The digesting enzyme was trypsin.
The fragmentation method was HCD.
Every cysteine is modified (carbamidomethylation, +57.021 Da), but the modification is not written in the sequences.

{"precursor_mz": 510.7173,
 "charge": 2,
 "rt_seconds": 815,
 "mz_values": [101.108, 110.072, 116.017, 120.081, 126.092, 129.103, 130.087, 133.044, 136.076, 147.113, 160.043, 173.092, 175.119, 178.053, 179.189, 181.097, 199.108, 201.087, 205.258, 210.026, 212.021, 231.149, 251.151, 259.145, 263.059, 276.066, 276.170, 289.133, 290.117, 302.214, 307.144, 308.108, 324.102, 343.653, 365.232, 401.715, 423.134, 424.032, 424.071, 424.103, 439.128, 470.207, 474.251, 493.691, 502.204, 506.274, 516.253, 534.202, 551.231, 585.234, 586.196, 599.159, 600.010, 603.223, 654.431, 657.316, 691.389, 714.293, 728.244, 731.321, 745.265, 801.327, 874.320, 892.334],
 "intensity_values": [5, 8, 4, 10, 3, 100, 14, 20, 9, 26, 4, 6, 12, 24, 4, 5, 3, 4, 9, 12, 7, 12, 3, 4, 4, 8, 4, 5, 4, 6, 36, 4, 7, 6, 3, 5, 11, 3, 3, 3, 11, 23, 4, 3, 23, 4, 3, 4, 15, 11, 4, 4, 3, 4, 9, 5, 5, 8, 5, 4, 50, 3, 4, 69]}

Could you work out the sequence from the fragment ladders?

The precursor at m/z 510.7173, charge 2+, has a neutral mass of 1019.420 Da.

The y ladder begins at 19.018 (water plus a proton) and is read from the C-terminus:
y1 147.113: +128.095 = K
y2 307.144: +160.031 = C(+57.02)
y3 470.207: +163.063 = Y
y4 585.234: +115.027 = D
y5 745.265: +160.031 = C(+57.02)
y6 892.334: +147.069 = F
The gap from the last y ion to the whole peptide (MH+) is 128.09, which corresponds to K

b ladder from the N-terminus, baseline proton = 1.007:
b2 276.170: +275.163 = a gap, perhaps F + K
b4 551.231: +275.061 = a gap, perhaps C(+57.02) + D
b5 714.293: +163.062 = Y
b6 874.320: +160.027 = C(+57.02)
Between the last b ion and the whole peptide (MH+ - H2O): 128.10 = K

The spectrum matches KFCDYCK, whose calculated mass is 1019.420 Da.

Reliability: 0.99
Peak labels:
- y1-H2O+, 129.103
- y6+, 892.334
- y5+, 745.265
- y2+, 307.144
- y1+, 147.113
- y3+, 470.207
- parent-NH3++, 502.204
- imm. C(cam), 133.044
- b4+, 551.231
- y1-NH3+, 130.087
- internal CDY, 439.128
- y4+, 585.234
- internal FCD, 423.134
- imm. F, 120.081
- imm. Y, 136.076
- b5+, 714.293
- internal CD, 276.066
- internal YC, 324.102
- a1+, 101.108
- y5-NH3+, 728.244
- y2-H2O+, 289.133
- b6+, 874.320
- b4-NH3+, 534.202
- y2-NH3+, 290.117
- internal FC, 308.108
- b2+, 276.170
- internal FCDY, 586.196
- b2-NH3+, 259.145
- internal CDYC, 599.159